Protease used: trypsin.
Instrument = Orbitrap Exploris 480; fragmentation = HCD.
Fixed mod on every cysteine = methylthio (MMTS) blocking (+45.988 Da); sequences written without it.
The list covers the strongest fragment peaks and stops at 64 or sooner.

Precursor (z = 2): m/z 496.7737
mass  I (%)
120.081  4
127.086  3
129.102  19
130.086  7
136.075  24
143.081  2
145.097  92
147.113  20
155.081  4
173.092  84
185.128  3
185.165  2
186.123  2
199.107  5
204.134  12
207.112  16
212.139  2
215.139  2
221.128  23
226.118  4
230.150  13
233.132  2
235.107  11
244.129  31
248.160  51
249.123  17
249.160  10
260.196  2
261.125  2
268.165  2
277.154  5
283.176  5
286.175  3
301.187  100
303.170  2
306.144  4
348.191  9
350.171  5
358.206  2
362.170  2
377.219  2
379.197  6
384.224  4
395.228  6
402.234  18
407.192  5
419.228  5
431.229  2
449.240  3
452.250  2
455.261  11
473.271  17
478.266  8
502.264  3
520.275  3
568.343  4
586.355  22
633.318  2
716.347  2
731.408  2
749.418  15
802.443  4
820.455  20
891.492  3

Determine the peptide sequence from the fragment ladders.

The precursor has m/z 496.7737 and charge 2+, which gives a neutral mass of 991.533 Da.

Stepping through the y ions from the C-terminus, beginning from water plus a proton (19.018):
y1 147.113: +128.095 = K
y2 204.134: +57.021 = G
y3 301.187: +97.053 = P
y4 402.234: +101.047 = T
y5 473.271: +71.037 = A
y6 586.355: +113.084 = L/I
y7 749.418: +163.063 = Y
y8 820.455: +71.037 = A
y9 891.492: +71.037 = A
Gap from the last y ion to MH+: 101.05 = T

b ladder, starting at 1.007 for a proton, read from the N-terminus:
b2 173.092: +172.085 = a gap that could be A + T
b3 244.129: +71.037 = A
b4 407.192: +163.063 = Y
b5 520.275: +113.083 = L/I

Result: TAAYIATPGK, 991.534 Da (calculated). These steps cannot tell L from I.

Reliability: very strong, 99%
Peak annotations: 129.102 = y_1-H2O; 130.086 = y_1-NH3; 136.075 = imm(Y); 143.081 = int. AA; 145.097 = a_2; 147.113 = y_1; 155.081 = b_2-H2O; 173.092 = b_2; 185.128 = int. IA; 186.123 = y_2-H2O; 199.107 = int. TP; 204.134 = y_2; 207.112 = int. AY-CO; 226.118 = b_3-H2O; 235.107 = int. AY; 244.129 = b_3; 249.160 = int. YI-CO; 268.165 = int. IAT-H2O; 277.154 = int. YI; 283.176 = y_3-H2O; 286.175 = int. IAT; 301.187 = y_3; 306.144 = int. AAY; 348.191 = int. AYI; 379.197 = a_4; 384.224 = y_4-H2O; 402.234 = y_4; 407.192 = b_4; 419.228 = int. AAYI; 449.240 = int. YIAT; 455.261 = y_5-H2O; 473.271 = y_5; 502.264 = b_5-H2O; 520.275 = b_5; 568.343 = y_6-H2O; 586.355 = y_6; 731.408 = y_7-H2O; 749.418 = y_7; 802.443 = y_8-H2O; 820.455 = y_8; 891.492 = y_9